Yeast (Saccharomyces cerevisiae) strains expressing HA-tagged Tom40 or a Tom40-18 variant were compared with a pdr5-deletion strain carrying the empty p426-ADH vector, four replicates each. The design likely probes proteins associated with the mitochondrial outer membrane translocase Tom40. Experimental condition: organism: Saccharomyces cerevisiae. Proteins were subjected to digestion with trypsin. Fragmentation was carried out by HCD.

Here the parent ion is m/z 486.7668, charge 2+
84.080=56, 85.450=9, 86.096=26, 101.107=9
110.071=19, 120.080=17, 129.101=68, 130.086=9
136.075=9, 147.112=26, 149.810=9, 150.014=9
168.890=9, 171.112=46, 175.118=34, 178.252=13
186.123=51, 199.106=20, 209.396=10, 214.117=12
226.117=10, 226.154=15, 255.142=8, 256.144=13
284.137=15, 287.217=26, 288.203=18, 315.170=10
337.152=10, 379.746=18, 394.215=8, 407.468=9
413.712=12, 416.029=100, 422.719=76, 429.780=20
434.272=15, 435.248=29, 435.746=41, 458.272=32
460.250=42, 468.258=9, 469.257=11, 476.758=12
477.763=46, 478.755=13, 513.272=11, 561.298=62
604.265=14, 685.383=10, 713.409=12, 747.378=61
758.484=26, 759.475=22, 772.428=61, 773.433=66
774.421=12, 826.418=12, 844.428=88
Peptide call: KPWTPSTR, very strong
Modified residues: none; Order taken from the database: P5-T7
Explained peaks: y7 844.428, y7++ 422.719, y5 561.298, y6 747.378, imm. K-NH3 84.080, precursor-H2O++ 477.763, y4 460.250, y1 175.118, b2 226.154, y7-H2O++ 413.712, y7-H2O 826.418, a1 101.107